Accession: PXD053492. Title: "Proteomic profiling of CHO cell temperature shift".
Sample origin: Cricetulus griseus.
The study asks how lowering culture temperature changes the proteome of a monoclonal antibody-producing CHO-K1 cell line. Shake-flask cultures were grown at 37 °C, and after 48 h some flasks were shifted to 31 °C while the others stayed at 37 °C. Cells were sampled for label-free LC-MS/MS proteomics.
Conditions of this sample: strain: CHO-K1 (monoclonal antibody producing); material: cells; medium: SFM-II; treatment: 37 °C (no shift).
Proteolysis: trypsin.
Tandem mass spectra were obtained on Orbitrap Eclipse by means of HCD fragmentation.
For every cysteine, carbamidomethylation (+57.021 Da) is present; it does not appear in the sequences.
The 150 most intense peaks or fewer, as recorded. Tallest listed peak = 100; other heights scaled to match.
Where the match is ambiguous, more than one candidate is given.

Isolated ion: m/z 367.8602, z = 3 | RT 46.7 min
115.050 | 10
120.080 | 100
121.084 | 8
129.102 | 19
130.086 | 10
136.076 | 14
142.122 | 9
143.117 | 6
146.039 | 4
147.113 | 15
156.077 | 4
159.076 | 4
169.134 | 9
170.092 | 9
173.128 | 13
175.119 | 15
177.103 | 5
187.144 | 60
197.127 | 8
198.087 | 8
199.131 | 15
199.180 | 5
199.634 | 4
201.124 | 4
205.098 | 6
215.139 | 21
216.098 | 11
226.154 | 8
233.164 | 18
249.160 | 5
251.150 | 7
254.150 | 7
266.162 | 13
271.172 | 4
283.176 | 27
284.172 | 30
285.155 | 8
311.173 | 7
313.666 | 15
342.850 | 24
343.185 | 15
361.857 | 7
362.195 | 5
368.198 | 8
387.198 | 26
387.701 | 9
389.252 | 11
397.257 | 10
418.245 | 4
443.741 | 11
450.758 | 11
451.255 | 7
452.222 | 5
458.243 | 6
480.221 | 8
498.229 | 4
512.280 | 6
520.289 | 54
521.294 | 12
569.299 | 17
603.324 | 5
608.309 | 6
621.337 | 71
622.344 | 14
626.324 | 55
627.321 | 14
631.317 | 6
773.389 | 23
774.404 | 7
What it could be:
1. GGTLFGGDIHK | 99%
Chemical formula: C49H76N14O15
Theoretical neutral mass: 1100.5615 Da
Matched intensity: 56%
Bond coverage: 9 of 10
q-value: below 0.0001
Observed mass: 1100.559 Da
Stretches of unproven order: none
Ion assignments:
120.080 → imm F
187.144 → int TL-CO
626.324 → y(6)
284.172 → y(2)
387.198 → y(7)++
773.389 → y(7)
215.139 → int TL
129.102 → y(1)-H2O
569.299 → y(5)
199.131 → y(3)++
147.113 → y(1)
313.666 → y(6)++
266.162 → y(2)-H2O
216.098 → b(3)
443.741 → y(8)++
130.086 → y(1)-NH3
397.257 → y(3)
115.050 → b(2)
387.701 → y(7)++ isotope
121.084 → imm F isotope
198.087 → b(3)-H2O
285.155 → y(5)++
197.127 → int TL-H2O
311.173 → b(4)-H2O
251.150 → int IH
361.857 → parent-H2O+++
512.280 → y(4)
205.098 → int FG
608.309 → y(6)-H2O
458.243 → b(5)-H2O
177.103 → int FG-CO
362.195 → parent-H2O+++ isotope
159.076 → int GT
199.634 → y(3)++ isotope